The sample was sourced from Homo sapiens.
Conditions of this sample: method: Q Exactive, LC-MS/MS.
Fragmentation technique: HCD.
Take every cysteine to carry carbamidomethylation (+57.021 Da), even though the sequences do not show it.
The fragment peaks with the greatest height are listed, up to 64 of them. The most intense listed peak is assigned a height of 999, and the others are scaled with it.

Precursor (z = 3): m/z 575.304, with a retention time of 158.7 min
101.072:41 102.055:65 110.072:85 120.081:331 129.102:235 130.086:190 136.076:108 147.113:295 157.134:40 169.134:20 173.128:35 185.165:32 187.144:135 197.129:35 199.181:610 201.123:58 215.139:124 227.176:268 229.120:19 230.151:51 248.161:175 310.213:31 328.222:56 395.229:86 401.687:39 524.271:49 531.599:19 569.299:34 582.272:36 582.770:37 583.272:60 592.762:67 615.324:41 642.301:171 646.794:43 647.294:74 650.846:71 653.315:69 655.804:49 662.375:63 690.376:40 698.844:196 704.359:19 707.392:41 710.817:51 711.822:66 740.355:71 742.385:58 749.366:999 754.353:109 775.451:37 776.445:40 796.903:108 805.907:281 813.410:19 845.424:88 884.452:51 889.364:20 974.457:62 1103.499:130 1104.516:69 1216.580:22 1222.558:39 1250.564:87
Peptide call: ILTLVERMDEEFTK
Est. probability: 0.99
Modifications: none; Chemical formula: C76H126N18O25S; Calculated mass: 1722.8862 Da; Matched intensity: 71%; Bond coverage: 10 of 13; Observed mass: 1722.890 Da; Residues whose order the peaks leave open: E6-D9
Assigned peaks: E immonium = 102.055, F immonium = 120.081, y1-H2O = 129.102, y1-NH3 = 130.086, y1 = 147.113, int. LT-CO = 187.144, int. LT-H2O = 197.129, a2 = 199.181, int. VE-CO = 201.123, int. LT = 215.139, b2 = 227.176, int. VE = 229.120, y2-H2O = 230.151, y2 = 248.161, b3-H2O = 310.213, b3 = 328.222, y3 = 395.229, y4 = 524.271, parent-H2O 3+ = 569.299, y9 2+ = 592.762, y10 2+ = 642.301, y5 = 653.315, y11 2+ = 698.844, y12-H2O 2+ = 740.355, y12 2+ = 749.366, y13-H2O 2+ = 796.903, y13 2+ = 805.907